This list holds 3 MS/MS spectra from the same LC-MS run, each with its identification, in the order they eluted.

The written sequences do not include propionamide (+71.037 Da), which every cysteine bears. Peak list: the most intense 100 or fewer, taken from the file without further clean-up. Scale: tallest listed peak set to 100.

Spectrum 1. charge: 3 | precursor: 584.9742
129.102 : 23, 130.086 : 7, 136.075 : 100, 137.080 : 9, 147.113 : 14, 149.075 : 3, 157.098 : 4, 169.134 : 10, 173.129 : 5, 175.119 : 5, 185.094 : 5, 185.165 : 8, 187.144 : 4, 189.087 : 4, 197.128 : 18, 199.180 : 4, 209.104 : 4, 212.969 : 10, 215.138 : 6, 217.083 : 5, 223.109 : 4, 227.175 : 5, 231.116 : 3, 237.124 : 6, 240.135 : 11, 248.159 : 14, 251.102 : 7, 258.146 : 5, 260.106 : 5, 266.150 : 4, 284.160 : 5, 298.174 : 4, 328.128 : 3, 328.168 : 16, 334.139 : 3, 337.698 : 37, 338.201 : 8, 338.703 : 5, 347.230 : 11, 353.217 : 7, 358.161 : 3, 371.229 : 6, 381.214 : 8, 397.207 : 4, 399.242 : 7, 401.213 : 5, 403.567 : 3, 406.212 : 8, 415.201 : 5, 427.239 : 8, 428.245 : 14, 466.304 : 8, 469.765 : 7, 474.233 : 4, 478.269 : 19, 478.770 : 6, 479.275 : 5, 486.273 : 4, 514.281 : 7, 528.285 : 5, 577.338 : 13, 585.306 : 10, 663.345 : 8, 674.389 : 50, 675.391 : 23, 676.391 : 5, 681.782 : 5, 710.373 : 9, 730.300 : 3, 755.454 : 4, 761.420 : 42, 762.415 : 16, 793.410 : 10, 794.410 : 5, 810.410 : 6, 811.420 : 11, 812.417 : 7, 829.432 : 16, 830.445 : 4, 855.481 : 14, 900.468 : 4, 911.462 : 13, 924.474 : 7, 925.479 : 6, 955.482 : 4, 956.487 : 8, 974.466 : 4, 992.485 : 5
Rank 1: EKLLEDTYSPVMVTK
ID confidence: 99%
Lower-ranked matches: none in contention
Error: -0.4 ppm; Bonds covered: 10 of 14; Species: Bos taurus
Fragment annotation:
ion	m/z
y1-H2O	129.102
y1-NH3	130.086
Y immonium	136.075
Y immonium isotope	137.080
y1	147.113
int SP-CO	157.098
int PV-CO	169.134
int SP	185.094
int DT-CO	189.087
int PV	197.128
int LL-CO	199.180
int DT	217.083
int YS-CO	223.109
int LL	227.175
int VM	231.116
b2-H2O	240.135
y2	248.159
int YS	251.102
b2	258.146
int SPV-H2O	266.150
int SPV	284.160
b5-H2O²⁺	298.174
int PVM	328.168
y6²⁺	337.698
y6²⁺ isotope	338.201
y6²⁺ 2nd isotope	338.703
y3	347.230
b3-H2O	353.217
int LED	358.161
b3	371.229
y7²⁺	381.214
b7-H2O²⁺	406.212
int SPVM	415.201
int PVMV	427.239
b4-H2O	466.304
y4	478.269
y4 isotope	479.275
int PVMVT	528.285
y5	577.338
y6	674.389
y6 isotope	675.391
y6 2nd isotope	676.391
b6-H2O	710.373
y7	761.420
b7-H2O	811.420
b7-H2O isotope	812.417
b7	829.432
y8	924.474
y8 isotope	925.479
b8	992.485

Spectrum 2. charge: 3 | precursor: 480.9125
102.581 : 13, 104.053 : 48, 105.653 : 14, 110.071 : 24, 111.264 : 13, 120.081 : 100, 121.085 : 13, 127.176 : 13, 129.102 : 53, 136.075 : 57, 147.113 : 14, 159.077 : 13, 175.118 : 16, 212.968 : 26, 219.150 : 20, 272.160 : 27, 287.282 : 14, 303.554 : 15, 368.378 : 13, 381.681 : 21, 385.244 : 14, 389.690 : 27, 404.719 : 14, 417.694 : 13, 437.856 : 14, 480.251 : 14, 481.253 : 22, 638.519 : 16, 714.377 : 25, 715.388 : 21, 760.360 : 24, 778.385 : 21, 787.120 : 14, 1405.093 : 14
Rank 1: TGIIFMPGTTQM[+15.9949]K
ID confidence: 90%
Lower-ranked matches: none in contention
Error: +0.3 ppm; Bonds covered: 5 of 12; Species: Bos taurus
Fragment annotation:
ion	m/z
M immonium	104.053
F immonium	120.081
F immonium isotope	121.085
y1-H2O	129.102
y1	147.113
b2	159.077
b3	272.160
b4	385.244
y7²⁺	389.690
y7-CH4SO	714.377
y7-H2O	760.360

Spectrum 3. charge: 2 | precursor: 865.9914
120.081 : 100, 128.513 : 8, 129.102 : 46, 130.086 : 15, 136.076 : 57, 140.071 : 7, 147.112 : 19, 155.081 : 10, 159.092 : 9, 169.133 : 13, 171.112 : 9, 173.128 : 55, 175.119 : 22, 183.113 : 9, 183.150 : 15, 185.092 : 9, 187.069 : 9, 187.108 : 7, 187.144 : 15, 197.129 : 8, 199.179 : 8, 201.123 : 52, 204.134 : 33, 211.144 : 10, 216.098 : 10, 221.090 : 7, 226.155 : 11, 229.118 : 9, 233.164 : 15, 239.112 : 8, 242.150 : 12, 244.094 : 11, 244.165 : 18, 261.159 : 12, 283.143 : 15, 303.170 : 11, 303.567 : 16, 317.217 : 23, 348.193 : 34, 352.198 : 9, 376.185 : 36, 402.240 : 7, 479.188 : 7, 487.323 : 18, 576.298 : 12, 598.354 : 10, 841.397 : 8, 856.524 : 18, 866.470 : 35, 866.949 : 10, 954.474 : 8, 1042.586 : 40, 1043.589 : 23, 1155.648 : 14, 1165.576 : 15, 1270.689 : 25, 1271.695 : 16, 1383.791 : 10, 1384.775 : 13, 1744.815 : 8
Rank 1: SLFLDLGELQQGLLGK
ID confidence: 99%
Lower-ranked matches: none in contention
Error: +3.9 ppm; Bonds covered: 10 of 15; Species: Bos taurus
Fragment annotation:
ion	m/z
F immonium	120.081
y1-H2O	129.102
y1-NH3	130.086
y1	147.112
int LG	171.112
a2	173.128
b2-H2O	183.113
int GE	187.069
y2-NH3	187.108
b2	201.123
y2	204.134
int LD	229.118
int LF-CO	233.164
int LQ	242.150
int LF	261.159
y3	317.217
b3	348.193
int FLD	376.185
y5	487.323
b5	576.298
y6-NH3	598.354
y8	856.524
y10	1042.586
y10 isotope	1043.589
y12	1270.689
y12 isotope	1271.695
y13	1383.791

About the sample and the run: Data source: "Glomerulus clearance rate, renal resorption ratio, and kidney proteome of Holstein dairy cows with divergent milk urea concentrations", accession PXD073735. The specimen is from Bos taurus. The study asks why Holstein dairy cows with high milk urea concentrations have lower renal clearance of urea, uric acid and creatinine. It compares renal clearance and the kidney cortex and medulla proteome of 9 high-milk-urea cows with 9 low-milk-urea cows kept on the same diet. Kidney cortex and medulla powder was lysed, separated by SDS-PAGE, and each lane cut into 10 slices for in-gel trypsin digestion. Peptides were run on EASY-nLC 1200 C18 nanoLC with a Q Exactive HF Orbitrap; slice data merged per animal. Sample details: strain: German Holstein; material: kidney cortex and medulla; medium: total mixed ration, 15% crude protein. Protease: trypsin. The measurements were made on Q Exactive HF.